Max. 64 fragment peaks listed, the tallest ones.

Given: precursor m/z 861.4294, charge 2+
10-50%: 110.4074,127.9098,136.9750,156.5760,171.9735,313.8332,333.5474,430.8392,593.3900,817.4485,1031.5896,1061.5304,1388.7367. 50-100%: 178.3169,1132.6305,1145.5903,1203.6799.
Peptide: ADM(ox)GGAATTLSAAWAIAK (90%)
Mods: oxidation on M3
Chemical formula: C74H120N20O25S
Calculated mass: 1720.8454 Da
Matched intensity: 43%
Stretches of unproven order: A1-M3, G4-A6, T9-L10, S11-K18
Annotation:
1203.68  y12
1132.63  y11
1388.74  y15
817.45  y8
1031.59  y10

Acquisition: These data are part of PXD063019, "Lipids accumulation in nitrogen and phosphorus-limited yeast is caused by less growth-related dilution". The study covers Yarrowia lipolytica and Rhodotorula toruloides. Sample conditions: strain: IFO0880; material: cells; method: label-free data-dependent acquisition, Orbitrap Fusion Lumos. Enzyme: trypsin. Fragment ions were generated by HCD.